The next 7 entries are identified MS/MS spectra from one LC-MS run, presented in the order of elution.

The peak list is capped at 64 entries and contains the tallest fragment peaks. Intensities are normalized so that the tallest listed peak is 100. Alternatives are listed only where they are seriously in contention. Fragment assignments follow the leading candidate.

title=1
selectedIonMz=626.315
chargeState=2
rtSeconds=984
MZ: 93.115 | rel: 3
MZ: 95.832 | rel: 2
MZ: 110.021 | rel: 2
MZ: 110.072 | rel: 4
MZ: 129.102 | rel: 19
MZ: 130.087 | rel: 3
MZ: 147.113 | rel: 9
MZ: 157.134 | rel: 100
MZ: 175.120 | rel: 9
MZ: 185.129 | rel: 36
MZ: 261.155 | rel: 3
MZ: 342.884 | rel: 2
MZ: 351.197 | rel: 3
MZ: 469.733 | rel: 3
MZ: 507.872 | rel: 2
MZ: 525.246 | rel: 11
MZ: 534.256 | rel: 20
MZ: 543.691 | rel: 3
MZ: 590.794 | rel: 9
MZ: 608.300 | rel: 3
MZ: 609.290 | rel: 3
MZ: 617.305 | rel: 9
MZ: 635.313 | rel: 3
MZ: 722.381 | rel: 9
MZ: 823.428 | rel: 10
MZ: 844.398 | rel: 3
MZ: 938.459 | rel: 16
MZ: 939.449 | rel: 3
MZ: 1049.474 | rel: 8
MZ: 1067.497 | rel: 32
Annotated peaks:
147.113 → y1
261.155 → y2
722.381 → y6
823.428 → y7
938.459 → y8
469.733 → y8^2+
1067.497 → y9
534.256 → y9^2+
590.794 → y10^2+
185.129 → b2
844.398 → b8
129.102 → y1-H2O
130.087 → y1-NH3
1049.474 → y9-H2O
525.246 → y9-H2O^2+
157.134 → a2
617.305 → precursor-H2O^2+
Call: AIEDTGKEFNK [99%]
Modifications: none
Order not fixed by the main ion series: G6-E8

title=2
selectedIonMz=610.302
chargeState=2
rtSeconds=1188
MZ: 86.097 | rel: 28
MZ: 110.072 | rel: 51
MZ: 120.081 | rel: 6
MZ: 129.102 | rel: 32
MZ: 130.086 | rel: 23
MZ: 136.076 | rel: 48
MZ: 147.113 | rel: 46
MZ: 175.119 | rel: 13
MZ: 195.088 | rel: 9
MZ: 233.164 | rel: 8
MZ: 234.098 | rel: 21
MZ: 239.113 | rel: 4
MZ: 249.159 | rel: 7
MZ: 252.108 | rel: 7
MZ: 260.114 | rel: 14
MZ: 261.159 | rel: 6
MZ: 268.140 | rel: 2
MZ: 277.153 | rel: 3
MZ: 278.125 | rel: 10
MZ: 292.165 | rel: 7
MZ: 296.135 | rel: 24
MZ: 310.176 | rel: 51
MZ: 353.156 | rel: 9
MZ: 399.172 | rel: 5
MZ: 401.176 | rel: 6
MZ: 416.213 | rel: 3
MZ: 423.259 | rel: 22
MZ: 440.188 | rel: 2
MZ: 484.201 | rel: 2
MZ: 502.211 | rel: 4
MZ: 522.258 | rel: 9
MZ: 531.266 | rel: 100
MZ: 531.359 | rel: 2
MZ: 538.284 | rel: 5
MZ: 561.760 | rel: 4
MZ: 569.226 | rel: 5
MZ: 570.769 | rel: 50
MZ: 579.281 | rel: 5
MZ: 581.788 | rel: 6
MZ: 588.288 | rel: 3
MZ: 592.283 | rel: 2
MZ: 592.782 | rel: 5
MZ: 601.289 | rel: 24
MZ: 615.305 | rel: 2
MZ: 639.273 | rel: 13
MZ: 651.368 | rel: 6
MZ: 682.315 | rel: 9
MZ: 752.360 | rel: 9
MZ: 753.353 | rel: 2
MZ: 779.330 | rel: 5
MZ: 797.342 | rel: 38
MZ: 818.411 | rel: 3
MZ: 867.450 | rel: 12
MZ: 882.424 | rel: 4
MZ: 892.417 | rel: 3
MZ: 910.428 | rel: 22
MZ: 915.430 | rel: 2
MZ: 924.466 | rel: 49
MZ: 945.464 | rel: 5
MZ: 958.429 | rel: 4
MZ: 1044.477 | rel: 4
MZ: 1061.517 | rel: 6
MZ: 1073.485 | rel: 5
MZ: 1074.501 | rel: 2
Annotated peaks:
147.113 → y1
310.176 → y2
423.259 → y3
538.284 → y4
651.368 → y5
867.450 → y7
924.466 → y8
1061.517 → y9
531.266 → y9^2+
581.788 → y10^2+
296.135 → b3
353.156 → b4
440.188 → b5
569.226 → b6
682.315 → b7
797.342 → b8
399.172 → b8^2+
910.428 → b9
1073.485 → b10
129.102 → y1-H2O
130.086 → y1-NH3
292.165 → y2-H2O
522.258 → y9-H2O^2+
278.125 → b3-H2O
779.330 → b8-H2O
892.417 → b9-H2O
268.140 → a3
882.424 → a9
601.289 → precursor-H2O^2+
195.088 → internal HG
239.113 → internal TH
249.159 → internal IY-CO
277.153 → internal IY
86.097 → imm L/I
110.072 → imm H
136.076 → imm Y
Call: GTHGSELDIYK [99%]
Modifications: none
Order not fixed by the main ion series: none

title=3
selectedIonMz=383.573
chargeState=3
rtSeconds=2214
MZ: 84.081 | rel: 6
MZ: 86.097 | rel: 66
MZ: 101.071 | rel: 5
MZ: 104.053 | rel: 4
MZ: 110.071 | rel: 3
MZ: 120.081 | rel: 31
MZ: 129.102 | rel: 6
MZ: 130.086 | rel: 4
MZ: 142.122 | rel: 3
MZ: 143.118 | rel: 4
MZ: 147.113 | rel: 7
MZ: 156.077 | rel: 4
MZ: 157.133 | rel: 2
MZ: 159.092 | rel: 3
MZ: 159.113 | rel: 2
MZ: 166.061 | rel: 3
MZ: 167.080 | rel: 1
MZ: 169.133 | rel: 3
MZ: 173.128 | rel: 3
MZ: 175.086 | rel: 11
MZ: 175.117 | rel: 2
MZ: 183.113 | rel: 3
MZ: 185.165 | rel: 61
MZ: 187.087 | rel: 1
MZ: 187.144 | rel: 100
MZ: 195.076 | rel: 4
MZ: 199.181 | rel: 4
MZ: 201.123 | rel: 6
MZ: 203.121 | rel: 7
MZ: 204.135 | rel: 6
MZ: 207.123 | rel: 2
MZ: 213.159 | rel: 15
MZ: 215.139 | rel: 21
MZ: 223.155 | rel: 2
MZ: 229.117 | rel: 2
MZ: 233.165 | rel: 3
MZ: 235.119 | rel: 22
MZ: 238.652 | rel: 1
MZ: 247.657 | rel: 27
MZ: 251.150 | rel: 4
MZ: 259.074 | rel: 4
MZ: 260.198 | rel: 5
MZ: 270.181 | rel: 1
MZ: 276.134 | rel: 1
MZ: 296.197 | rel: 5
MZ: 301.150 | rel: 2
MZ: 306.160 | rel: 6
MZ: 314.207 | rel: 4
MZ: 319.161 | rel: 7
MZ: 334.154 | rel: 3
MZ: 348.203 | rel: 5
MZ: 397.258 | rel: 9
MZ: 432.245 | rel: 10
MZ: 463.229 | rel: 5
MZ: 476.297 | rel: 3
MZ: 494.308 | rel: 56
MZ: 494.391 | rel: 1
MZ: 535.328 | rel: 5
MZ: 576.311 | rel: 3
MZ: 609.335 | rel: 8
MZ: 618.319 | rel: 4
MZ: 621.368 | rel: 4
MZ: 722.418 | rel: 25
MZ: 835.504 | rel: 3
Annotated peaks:
147.113 → y1
260.198 → y2
397.258 → y3
494.308 → y4
247.657 → y4^2+
609.335 → y5
722.418 → y6
835.504 → y7
213.159 → b2
314.207 → b3
129.102 → y1-H2O
130.086 → y1-NH3
476.297 → y4-H2O
296.197 → b3-H2O
185.165 → a2
173.128 → internal VT-CO
183.113 → internal VT-H2O
187.144 → internal TI-CO
201.123 → internal VT
207.123 → internal PH-CO
215.139 → internal TI
223.155 → internal HI-CO
229.117 → internal LD
235.119 → internal PH
251.150 → internal HI
348.203 → internal PHI
463.229 → internal LDPH
84.081 → imm K-NH3
86.097 → imm L/I
110.071 → imm H
Call: LVTILDPHIK [99%]
Modifications: none
Order not fixed by the main ion series: L1-V2

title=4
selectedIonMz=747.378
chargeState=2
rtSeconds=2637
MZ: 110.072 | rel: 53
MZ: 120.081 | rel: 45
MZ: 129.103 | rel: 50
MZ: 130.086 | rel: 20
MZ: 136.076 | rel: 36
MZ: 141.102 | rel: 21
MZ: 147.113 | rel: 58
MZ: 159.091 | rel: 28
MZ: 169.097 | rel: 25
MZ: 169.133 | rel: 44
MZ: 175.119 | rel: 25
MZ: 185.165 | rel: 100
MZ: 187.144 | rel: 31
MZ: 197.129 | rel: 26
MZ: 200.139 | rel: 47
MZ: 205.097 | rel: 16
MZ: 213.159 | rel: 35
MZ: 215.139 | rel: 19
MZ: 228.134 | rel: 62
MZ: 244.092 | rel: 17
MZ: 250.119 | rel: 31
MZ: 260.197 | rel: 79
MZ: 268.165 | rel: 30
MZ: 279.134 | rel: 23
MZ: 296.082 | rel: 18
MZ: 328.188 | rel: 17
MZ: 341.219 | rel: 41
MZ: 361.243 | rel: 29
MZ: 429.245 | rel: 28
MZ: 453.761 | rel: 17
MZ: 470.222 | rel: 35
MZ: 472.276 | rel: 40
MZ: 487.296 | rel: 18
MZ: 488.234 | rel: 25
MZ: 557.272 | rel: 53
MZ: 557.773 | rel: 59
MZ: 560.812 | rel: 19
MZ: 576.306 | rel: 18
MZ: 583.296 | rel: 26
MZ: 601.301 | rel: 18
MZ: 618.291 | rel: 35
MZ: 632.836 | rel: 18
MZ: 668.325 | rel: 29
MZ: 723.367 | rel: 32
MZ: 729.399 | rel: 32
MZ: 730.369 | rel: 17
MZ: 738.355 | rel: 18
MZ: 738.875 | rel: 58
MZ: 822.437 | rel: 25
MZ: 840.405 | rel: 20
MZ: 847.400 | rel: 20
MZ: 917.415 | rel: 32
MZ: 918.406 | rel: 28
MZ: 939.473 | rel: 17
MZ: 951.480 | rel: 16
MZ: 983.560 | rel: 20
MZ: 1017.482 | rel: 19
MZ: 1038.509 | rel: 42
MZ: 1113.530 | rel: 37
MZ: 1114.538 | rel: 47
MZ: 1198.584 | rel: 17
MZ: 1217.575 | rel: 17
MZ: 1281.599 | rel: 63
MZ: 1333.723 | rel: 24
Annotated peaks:
147.113 → y1
576.306 → y5
723.367 → y6
822.437 → y7
951.480 → y8
1038.509 → y9
1281.599 → y11
213.159 → b2
328.188 → b3
129.103 → y1-H2O
130.086 → y1-NH3
185.165 → a2
120.081 → imm F
Call: IVDQSEVFDNLSK [98%]
Modifications: none
Order not fixed by the main ion series: I1-V2, D9-S12

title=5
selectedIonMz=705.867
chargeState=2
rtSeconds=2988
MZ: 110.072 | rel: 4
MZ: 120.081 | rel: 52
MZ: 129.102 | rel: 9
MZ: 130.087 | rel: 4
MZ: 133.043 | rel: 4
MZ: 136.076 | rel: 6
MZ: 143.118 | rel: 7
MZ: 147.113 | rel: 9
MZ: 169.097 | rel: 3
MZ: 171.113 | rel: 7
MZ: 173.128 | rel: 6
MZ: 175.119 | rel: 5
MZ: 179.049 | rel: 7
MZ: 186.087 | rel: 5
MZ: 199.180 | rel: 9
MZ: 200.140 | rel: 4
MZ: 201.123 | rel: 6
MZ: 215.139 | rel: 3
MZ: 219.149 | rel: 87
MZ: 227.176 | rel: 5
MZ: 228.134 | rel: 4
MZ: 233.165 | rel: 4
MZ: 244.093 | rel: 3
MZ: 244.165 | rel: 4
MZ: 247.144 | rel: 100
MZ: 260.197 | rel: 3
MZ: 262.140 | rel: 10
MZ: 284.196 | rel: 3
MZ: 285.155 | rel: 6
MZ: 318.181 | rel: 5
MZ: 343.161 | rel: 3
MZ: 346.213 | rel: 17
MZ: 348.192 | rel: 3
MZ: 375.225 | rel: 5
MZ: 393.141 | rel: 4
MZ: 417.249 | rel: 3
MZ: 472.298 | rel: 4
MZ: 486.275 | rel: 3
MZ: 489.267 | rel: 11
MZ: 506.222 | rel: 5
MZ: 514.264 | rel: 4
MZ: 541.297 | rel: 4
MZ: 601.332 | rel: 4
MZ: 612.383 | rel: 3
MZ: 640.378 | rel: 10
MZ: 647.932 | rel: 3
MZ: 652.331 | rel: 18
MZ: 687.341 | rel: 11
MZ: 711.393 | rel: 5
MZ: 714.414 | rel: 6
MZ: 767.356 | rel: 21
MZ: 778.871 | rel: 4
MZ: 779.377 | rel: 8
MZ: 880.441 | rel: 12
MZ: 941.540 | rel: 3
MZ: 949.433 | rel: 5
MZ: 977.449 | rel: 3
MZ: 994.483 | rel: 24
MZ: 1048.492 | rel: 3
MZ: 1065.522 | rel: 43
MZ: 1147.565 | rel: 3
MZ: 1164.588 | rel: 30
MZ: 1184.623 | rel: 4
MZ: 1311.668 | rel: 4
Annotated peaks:
147.113 → y1
262.140 → y2
375.225 → y3
489.267 → y4
652.331 → y5
767.356 → y6
880.441 → y7
994.483 → y8
1065.522 → y9
1164.588 → y10
1311.668 → y11
247.144 → b2
346.213 → b3
417.249 → b4
129.102 → y1-H2O
130.087 → y1-NH3
977.449 → y8-NH3
1048.492 → y9-NH3
1147.565 → y10-NH3
514.264 → b5-NH3
219.149 → a2
143.118 → internal VA-CO
171.113 → internal VA
186.087 → internal AN
200.140 → internal NL-CO
228.134 → internal NL
285.155 → internal VAN
318.181 → internal FVA
343.161 → internal NLD
393.141 → internal DYN
506.222 → internal NLDY
120.081 → imm F
136.076 → imm Y
Call: VFVANLDYNIDK [99%]
Modifications: none
Order not fixed by the main ion series: none

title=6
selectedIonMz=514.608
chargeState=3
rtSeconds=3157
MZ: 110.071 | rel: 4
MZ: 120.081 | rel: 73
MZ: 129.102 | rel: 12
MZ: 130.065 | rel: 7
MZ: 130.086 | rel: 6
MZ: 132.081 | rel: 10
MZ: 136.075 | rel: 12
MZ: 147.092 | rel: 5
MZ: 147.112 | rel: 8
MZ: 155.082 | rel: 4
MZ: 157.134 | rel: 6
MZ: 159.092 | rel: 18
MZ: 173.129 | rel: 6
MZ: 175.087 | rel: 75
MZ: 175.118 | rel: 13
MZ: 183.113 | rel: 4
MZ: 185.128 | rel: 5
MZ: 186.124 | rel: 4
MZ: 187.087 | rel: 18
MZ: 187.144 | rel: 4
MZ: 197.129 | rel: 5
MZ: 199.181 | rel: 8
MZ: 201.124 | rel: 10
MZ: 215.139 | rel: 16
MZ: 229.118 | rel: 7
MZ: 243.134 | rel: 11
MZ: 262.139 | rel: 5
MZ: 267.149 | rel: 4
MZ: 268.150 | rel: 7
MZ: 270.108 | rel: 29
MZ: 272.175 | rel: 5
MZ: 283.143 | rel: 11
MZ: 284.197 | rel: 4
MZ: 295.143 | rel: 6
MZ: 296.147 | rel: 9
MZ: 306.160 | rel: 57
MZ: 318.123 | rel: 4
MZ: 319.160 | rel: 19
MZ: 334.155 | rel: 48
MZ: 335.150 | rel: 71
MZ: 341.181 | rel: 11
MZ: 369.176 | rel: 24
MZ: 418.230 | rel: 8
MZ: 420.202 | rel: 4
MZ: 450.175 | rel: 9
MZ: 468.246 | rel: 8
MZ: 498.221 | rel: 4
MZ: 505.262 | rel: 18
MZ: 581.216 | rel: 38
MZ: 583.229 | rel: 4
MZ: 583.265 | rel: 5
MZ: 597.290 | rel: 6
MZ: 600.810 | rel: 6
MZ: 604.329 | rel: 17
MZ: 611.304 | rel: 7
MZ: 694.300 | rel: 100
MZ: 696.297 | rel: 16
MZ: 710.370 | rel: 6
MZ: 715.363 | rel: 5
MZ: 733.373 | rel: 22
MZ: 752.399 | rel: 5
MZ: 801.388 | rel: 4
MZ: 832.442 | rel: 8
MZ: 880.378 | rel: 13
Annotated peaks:
147.112 → y1
262.139 → y2
319.160 → y3
418.230 → y4
505.262 → y5
604.329 → y6
733.373 → y7
832.442 → y8
600.810 → y12^2+
243.134 → b2
611.304 → b6
710.370 → b7
129.102 → y1-H2O
130.086 → y1-NH3
715.363 → y7-H2O
215.139 → a2
Call: EIVPGDVVEVSVGDK [99%]
Modifications: none
Order not fixed by the main ion series: E1-I2, P4-D6
Another precursor seems to contribute: FWLMDC[+57.0215]R, 2+, precursor 514.23. Ions: y1 175.118, b2 334.155, y2 335.150, y3 450.175, y4 581.216, y5 694.300, y6 880.378

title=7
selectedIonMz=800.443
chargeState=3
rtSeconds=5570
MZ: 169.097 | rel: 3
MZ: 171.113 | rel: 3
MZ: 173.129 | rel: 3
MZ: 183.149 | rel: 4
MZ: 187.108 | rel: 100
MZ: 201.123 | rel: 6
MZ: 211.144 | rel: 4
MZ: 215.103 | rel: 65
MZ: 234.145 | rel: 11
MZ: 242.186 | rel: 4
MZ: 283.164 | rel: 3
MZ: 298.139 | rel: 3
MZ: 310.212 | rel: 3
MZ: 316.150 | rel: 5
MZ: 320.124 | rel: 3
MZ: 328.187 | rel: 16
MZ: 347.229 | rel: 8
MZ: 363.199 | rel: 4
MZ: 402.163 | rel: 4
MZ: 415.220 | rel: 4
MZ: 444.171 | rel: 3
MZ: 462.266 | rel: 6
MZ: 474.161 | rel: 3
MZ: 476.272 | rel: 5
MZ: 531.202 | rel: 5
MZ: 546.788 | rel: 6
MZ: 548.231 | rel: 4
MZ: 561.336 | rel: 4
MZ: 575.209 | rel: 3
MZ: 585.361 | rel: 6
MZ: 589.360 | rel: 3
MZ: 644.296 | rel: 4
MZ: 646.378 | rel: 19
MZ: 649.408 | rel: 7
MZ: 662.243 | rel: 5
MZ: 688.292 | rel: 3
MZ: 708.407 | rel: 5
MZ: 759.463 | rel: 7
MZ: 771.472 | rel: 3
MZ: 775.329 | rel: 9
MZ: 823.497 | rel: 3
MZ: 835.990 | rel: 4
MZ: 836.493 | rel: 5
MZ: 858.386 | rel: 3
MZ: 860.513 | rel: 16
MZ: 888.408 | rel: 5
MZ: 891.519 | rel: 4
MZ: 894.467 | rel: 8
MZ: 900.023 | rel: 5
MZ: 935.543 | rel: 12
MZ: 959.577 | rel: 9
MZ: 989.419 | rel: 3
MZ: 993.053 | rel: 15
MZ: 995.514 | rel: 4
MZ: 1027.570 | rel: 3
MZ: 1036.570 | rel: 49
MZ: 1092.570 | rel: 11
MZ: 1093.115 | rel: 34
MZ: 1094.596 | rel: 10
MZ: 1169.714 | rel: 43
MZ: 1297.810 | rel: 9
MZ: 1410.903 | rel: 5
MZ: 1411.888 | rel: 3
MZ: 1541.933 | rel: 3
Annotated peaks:
234.145 → y2
347.229 → y3
476.272 → y4
589.360 → y5
646.378 → y6
759.463 → y7
860.513 → y8
959.577 → y9
1169.714 → y11
585.361 → y11^2+
1297.810 → y12
649.408 → y12^2+
1410.903 → y13
1541.933 → y14
771.472 → y14^2+
835.990 → y15^2+
900.023 → y16^2+
935.543 → y17^2+
993.053 → y18^2+
1036.570 → y19^2+
1093.115 → y20^2+
215.103 → b2
328.187 → b3
415.220 → b4
858.386 → b8
989.419 → b9
1027.570 → y19-H2O^2+
187.108 → a2
171.113 → internal IG
173.129 → internal LS-CO
183.149 → internal PL-CO
201.123 → internal LS
211.144 → internal PL
242.186 → internal LK
298.139 → internal LSD-H2O
310.212 → internal PLV
316.150 → internal LSD
402.163 → internal SDAQ
444.171 → internal DAQE
836.493 → y15^2+ isotope
Call: DVLSDAQEMLKPLVTIGLEISK [99%]
Modifications: none
Order not fixed by the main ion series: D1-V2, P12-L13, S21-K22

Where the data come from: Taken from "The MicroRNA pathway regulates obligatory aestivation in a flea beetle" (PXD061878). Sample organism: Psylliodes chrysocephalus. The proteins were cleaved with trypsin. Acquisition details: instrument Q Exactive, fragmentation HCD.